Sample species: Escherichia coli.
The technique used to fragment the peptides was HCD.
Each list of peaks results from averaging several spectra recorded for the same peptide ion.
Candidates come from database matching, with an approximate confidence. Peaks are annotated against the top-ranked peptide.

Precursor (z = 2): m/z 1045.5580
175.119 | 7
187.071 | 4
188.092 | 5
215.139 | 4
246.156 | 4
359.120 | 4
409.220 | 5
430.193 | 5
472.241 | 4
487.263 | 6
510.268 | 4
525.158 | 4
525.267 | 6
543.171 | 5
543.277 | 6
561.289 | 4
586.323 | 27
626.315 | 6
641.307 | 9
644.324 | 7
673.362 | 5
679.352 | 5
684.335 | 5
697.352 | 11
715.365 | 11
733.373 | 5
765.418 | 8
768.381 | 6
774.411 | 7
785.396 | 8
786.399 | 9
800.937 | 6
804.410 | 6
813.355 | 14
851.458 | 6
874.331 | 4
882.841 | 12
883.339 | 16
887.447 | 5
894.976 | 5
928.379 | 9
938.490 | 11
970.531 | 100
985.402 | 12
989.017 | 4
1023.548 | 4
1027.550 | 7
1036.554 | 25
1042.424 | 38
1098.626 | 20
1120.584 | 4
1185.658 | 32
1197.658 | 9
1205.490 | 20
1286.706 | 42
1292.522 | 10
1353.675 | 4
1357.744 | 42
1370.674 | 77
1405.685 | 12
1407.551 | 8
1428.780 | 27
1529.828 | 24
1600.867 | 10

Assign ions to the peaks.
175.119 [y1 +R] | 487.263 [y5] | 673.362 [y7 +SV] | 774.411 [y8 +T] | 970.531 [y10 +PV] | 1098.626 [y11 +K] | 1185.658 [y12 +S] | 1286.706 [y13 +T] | 1357.744 [y14 +A] | 1428.780 [y15 +A] | 1529.828 [y16 +T] | 765.418 [y16++] | 1600.867 [y17 +A] | 800.937 [y17++] | 851.458 [y18++ +T] | 894.976 [y19++ +S] | 938.490 [y20++ +S] | 989.017 [y21++ +T] | 215.139 [b2 +LT] | 561.289 [b6] | 733.373 [b8 +TA] | 804.410 [b9 +A] | 1120.584 [b12 +TSK] | 472.241 [b5-H2O] | 543.277 [b6-H2O] | 644.324 [b7-H2O] | 715.365 [b8-H2O] | 786.399 [b9-H2O] | 887.447 [b10-H2O] | 1036.554 [prec-H2O++]

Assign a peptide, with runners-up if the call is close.
LTSSTATAATSKPVTSVASGPR - 0.99

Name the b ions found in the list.
b2, b6, b8, b9 and b12.

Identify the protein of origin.
Protein TonB (tonB, P02929), residues 133 to 154.